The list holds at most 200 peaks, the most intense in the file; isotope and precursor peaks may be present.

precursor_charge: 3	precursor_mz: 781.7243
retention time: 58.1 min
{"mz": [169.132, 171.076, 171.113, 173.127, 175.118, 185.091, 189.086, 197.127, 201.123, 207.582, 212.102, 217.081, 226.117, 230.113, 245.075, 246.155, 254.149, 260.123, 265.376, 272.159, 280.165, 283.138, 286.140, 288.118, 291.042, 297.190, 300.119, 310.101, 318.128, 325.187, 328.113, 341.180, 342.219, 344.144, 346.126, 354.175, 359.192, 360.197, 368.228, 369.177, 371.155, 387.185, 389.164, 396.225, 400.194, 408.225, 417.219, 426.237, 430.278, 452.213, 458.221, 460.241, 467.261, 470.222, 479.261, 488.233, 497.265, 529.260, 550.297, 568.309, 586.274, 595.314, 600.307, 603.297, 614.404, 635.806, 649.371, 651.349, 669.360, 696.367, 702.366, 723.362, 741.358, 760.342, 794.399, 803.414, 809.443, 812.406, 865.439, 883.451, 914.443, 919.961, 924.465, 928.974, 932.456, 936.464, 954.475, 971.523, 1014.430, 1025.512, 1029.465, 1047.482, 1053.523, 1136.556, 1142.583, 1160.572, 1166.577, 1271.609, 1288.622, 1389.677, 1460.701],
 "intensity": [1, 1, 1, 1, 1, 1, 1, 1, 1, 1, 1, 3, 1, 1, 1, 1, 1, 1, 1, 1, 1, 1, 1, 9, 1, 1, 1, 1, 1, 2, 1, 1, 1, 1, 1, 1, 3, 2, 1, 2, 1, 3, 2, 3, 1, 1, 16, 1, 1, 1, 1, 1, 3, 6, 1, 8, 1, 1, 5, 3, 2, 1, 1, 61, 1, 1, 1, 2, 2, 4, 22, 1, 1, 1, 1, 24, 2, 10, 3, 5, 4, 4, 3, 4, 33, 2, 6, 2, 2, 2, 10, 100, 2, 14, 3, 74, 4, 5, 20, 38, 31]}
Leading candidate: TDAVTPVGAAATQIDETVWGNAR
Match confidence: 0.99
Mods: none
Theoretical neutral mass: 2342.1503 Da
Backbone bonds with an ion: 17 of 22
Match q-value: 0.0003
Taxon: Clavibacter nebraskensis
Order not fixed by the main ion series: T1-D2, P6-A9, G20-N21
Fragment matches: 169.13 int. PV-CO, 171.11 int. AV, 173.13 int. VT-CO, 175.12 y(1), 189.09 a(2), 197.13 int. PV, 201.12 int. VT, 212.10 int. TQ-H2O, 217.08 b(2), 230.11 int. TQ, 245.08 int. DE, 246.16 y(2), 254.15 int. PVG, 260.12 a(3), 272.16 int. AVT, 286.14 int. DAV, 288.12 b(3), 325.19 int. PVGA, 328.11 int. DET-H2O, 346.13 int. DET, 359.19 a(4), 360.20 a(4) isotope, 369.18 b(4)-H2O, 387.19 b(4), 396.23 int. PVGAA, 400.19 y(4)-NH3, 417.22 y(4), 458.22 y(8)-NH3++, 460.24 a(5), 467.26 int. PVGAAA, 470.22 b(5)-H2O, 488.23 b(5), 586.27 y(5)-NH3, 603.30 y(5), 635.81 y(11)-H2O++, 702.37 y(6), 723.36 b(8)-H2O, 794.40 b(9)-H2O, 803.41 y(7), 812.41 b(9), 865.44 b(10)-H2O, 883.45 b(10), 914.44 y(8)-H2O, 932.46 y(8), 1029.47 y(9)-H2O, 1047.48 y(9), 1160.57 y(10), 1288.62 y(11), 1389.68 y(12), 1460.70 y(13)

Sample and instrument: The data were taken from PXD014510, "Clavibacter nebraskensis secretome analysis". The sample comes from Clavibacter nebraskensis NCPPB 2581. Conditions of this sample: material: bacterial secretome; strain: DOAB232 (weakly aggressive); medium: tomato xylem sap (non-host). Enzymatic digestion was performed using trypsin. Measurements were performed with Q Exactive as the instrument.